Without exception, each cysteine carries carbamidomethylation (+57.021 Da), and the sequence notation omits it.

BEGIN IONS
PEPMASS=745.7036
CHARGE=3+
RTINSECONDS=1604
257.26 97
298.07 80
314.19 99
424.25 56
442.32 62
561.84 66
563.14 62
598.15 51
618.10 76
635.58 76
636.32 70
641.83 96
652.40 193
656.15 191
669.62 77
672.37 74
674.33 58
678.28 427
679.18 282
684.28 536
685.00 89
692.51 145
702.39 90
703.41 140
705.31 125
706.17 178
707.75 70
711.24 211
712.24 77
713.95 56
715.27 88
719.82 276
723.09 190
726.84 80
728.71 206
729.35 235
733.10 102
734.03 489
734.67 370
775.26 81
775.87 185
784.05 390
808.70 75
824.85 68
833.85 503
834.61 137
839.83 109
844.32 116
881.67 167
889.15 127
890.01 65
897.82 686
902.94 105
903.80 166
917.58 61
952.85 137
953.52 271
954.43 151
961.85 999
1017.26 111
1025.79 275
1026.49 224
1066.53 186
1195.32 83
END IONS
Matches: {"NAQQQVQQSTGSASTSATQGKK": "very likely, 90%"}
Modified residues: none
Precursor mass error: +0.1 ppm
Cleavages seen: 8 of 21
Protein's organism: Trypanosoma brucei
Stretches of unproven order: Q8-T10, G11-K22
Fragment matches: 561.84: y12²⁺ | 719.82: y15²⁺ | 784.05: y16²⁺ | 833.85: y17²⁺ | 897.82: y18²⁺ | 961.85: y19²⁺ | 1025.79: y20²⁺ | 684.28: y20³⁺ | 707.75: y21³⁺ | 314.19: b3 | 257.26: y2-H2O | 702.39: y7-NH3 | 424.25: b4-H2O | 652.40: b6-NH3 | 656.15: y14²⁺ or b13-H2O²⁺

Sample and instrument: The origin of the sample is Trypanosoma brucei. Conditions of this sample: material: bloodstream-form cells, affinity-purified protein complexes; extract: tandem affinity purification eluate. Proteins were subjected to digestion with trypsin. The instrument was LTQ Orbitrap, and the fragmentation method was CID. Fragment m/z values are accurate only to about 0.5.